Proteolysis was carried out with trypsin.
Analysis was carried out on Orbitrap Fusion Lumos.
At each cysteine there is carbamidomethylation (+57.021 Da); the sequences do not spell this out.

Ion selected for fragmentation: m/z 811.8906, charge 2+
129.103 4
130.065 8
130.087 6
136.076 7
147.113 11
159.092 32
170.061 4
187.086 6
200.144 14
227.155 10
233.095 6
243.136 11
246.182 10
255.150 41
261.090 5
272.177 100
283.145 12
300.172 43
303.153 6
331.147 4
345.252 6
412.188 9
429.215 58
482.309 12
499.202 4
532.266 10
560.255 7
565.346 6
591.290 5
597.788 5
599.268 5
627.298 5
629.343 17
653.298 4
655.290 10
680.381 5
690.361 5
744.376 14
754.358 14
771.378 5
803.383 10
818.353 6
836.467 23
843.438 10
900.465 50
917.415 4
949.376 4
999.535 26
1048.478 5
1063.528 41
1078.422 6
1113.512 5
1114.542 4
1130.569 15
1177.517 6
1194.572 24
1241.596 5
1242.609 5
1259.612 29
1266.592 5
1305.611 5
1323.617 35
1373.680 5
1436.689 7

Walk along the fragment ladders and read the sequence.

Converting the precursor at m/z 811.8906 (2+) to neutral mass gives 1621.767 Da.

From the C-terminus, the y series, with water plus one proton (19.018) as its origin:
y1 147.113: +128.095 = K
y2 246.182: +99.069 = V
y3 345.252: +99.070 = V
y4 482.309: +137.057 = H
y5 629.343: +147.034 = M(+15.99)
y6 744.376: +115.033 = D
y7 843.438: +99.062 = V
y8 900.465: +57.027 = G
y9 1063.528: +163.063 = Y
y10 1194.572: +131.044 = M
y11 1323.617: +129.045 = E
y12 1436.689: +113.072 = L/I
Gap between the last y ion and the whole peptide (MH+): 186.08 = W

With a proton (1.007) as the starting point, the b ladder from the N-terminus reads:
b2 300.172: +299.165 = perhaps L/I + W (order unknown)
b3 429.215: +129.043 = E
b4 560.255: +131.040 = M

The sequence assigned to this spectrum is WLEMYGVDM[Oxidation]HVVK, and its computed mass is 1621.763 Da. The steps do not tell L from I, so the letters chosen there are not shown by the ladders.

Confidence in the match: 99%
Peak assignments:
- 272.177: a2+
- 429.215: b3+
- 900.465: y8+
- 300.172: b2+
- 1063.528: y9+
- 1323.617: y11+
- 159.092: imm. W
- 1259.612: y11-CH4SO+
- 999.535: y9-CH4SO+
- 1194.572: y10+
- 836.467: y8-CH4SO+
- 629.343: y5+
- 1130.569: y10-CH4SO+
- 744.376: y6+
- 482.309: y4+
- 243.136: LE internal
- 147.113: y1+
- 246.182: y2+
- 803.383: p-NH3++
- 532.266: y9++
- 843.438: y7+
- 560.255: b4+
- 136.076: imm. Y
- 1436.689: y12+
- 130.087: y1-NH3+
- 345.252: y3+
- 233.095: EM-CO internal
- 565.346: y5-CH4SO+
- 1305.611: y11-H2O+
- 261.090: EM internal
- 597.788: y10++
- 499.202: VDM[Oxidation]H internal
- 653.298: y11-H2O++
- 129.103: y1-H2O+